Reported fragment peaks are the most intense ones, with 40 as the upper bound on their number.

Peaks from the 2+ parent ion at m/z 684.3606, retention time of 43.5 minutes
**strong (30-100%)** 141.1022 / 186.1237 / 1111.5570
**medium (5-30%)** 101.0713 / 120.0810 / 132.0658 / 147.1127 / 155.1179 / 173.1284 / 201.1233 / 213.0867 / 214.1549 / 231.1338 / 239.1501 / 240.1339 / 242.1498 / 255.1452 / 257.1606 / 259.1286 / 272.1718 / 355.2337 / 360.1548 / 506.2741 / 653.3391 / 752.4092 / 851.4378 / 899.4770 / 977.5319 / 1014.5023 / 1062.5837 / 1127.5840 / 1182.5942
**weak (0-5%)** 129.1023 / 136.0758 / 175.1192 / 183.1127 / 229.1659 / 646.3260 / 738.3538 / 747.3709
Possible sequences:
#1 [Carbamidomethyl]-KAPDFVFYAPR 0.70
#2 K[Carbamidomethyl]APDFVFYAPR 0.20
The doubt is over which residue is modified.
Peak labels for the first candidate: 186.1237: b1, 1111.5570: y9, 899.4770: y7, 240.1339: b2-NH3, 1182.5942: y10, 1014.5023: y8, 653.3391: y5, 239.1501: b2-H2O, 257.1606: b2, 360.1548: PDF internal, 213.0867: PD internal, 272.1718: y2, 752.4092: y6, 255.1452: y2-NH3, 506.2741: y4, 120.0810: imm F, 175.1192: y1, 136.0758: imm Y, 229.1659: a2

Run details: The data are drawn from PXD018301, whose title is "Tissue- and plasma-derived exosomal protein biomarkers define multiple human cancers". The study's record names Homo sapiens and Mus musculus. Exosomes from conditioned media were isolated by sequential centrifugation and 100,000 xg ultracentrifugation; proteins were reduced, alkylated, and digested with LysC/trypsin, desalted on C18, and analysed by nano-LC-MS/MS on Q Exactive instruments. Protease: trypsin. Frag. method: HCD.